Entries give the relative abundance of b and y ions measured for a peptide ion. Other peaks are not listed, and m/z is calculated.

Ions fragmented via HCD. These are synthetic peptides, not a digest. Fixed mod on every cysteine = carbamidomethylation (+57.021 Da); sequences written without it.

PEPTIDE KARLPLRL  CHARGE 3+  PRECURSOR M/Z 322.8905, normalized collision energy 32
132.10	6	y1
249.67	8	y4++
288.20	16	y2
384.27	8	y6++
401.29	16	y3
419.78	100	y7++
498.34	59	y4
611.42	18	y5

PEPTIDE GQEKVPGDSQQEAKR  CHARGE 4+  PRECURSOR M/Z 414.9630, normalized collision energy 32
175.12	23	y1
186.09	20	b2
187.63	3	y3++
252.15	1	y4++
303.21	7	y2
315.13	9	b3
316.18	2	y5++
320.18	1	b6++
348.69	1	b7++
372.52	25	y10+++
374.25	23	y3
380.21	3	y6++
406.20	2	b8++
423.73	21	y7++
443.22	4	b4
449.72	1	b9++
481.24	12	y8++
503.29	24	y4
509.75	32	y9++
542.29	17	b5
558.28	100	y10++
607.81	5	y11++
631.35	28	y5
759.41	7	y6
846.44	9	y7
961.47	4	y8
1018.49	13	y9
1115.54	1	y10

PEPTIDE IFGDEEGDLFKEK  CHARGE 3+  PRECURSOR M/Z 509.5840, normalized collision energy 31
147.11	14	y1
261.16	13	b2
276.16	9	y2
318.18	1	b3
332.71	2	y5++
390.22	2	y6++
404.25	12	y3
418.73	3	y7++
433.21	2	b4
483.25	5	y8++
547.77	13	y9++
551.32	14	y4
562.25	3	b5
605.29	15	y10++
633.80	100	y11++
664.40	12	y5
707.33	91	y12++
779.43	6	y6
836.45	29	y7
863.34	4	b8
965.49	14	y8
1094.54	6	y9
1209.56	2	y10
1266.58	5	y11

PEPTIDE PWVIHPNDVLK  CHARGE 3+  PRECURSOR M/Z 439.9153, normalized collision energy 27
147.11	43	y1
260.20	8	y2
284.14	27	b2
317.18	28	b5++
343.20	100	y6++
359.27	10	y3
383.21	32	b3
411.73	32	y7++
422.73	6	b7++
468.27	16	y8++
474.29	7	y4
480.24	71	b8++
496.29	20	b4
517.80	57	y9++
529.77	40	b9++
586.32	7	b10++
588.34	15	y5
610.84	88	y10++
633.35	24	b5
685.39	62	y6
822.45	10	y7
935.53	8	y8
1058.54	11	b9

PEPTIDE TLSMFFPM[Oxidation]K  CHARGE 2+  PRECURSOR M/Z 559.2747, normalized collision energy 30
147.11	22	y1
215.14	92	b2
294.15	5	y2
302.17	18	b3
391.20	100	y3
538.27	23	y4
685.34	18	y5
816.38	6	y6
903.41	29	y7

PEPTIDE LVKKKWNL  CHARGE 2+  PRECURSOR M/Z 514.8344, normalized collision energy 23
213.16	24	b2
246.14	8	y2
341.25	2	b3
408.76	83	y6++
432.22	5	y3
449.29	34	b7++
458.29	100	y7++
469.35	5	b4
560.32	10	y4
597.44	6	b5
688.41	30	y5
783.52	7	b6
816.51	69	y6
915.58	5	y7

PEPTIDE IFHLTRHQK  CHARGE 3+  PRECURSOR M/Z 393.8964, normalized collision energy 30
147.11	21	y1
275.17	5	y2
335.19	2	y5++
391.74	19	y6++
398.22	21	b3
460.26	100	y7++
533.80	57	y8++
568.33	5	y4
669.38	59	y5
768.45	9	b6
782.46	76	y6